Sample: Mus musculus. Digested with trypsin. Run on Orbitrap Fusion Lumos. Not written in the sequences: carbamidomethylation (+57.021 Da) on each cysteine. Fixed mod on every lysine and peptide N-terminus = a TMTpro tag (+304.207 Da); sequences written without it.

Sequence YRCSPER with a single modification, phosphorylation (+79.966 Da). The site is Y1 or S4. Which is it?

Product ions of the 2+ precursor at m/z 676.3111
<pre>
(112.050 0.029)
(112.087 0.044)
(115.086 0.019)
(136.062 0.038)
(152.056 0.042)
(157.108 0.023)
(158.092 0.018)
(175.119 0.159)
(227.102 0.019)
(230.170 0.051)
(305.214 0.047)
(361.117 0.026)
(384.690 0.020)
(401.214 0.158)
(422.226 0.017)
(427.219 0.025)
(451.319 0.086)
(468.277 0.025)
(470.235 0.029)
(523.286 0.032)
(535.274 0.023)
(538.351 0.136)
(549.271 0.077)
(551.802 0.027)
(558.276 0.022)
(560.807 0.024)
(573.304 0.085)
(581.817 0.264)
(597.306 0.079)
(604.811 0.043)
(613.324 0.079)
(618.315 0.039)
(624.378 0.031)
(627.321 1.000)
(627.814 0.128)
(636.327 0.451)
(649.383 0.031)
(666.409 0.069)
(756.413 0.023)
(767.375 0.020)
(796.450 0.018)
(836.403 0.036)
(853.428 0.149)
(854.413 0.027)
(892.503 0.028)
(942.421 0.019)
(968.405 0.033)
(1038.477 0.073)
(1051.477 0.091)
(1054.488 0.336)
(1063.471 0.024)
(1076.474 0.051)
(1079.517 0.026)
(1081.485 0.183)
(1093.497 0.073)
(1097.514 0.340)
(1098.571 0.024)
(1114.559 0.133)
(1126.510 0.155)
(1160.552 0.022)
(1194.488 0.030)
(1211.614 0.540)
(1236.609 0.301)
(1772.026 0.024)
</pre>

Agreement with b1 at 468.277 and b2 at 624.378 is found for S4 but not for Y1. The answer is S4, corresponding to YRCS(ph)PER.

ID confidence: near certain
Peak assignments:
mz,ion
112.09,immonium R-NH3
157.11,y1-H2O
158.09,y1-NH3
175.12,y1
305.21,intact tag
401.21,y3
427.22,b4-H3PO4 2+
468.28,b1
470.24,y4-H3PO4
624.38,b2
627.32,prec-H3PO4 2+
756.41,a3
767.38,b3-NH3
853.43,b4-H3PO4
1079.52,b6-H3PO4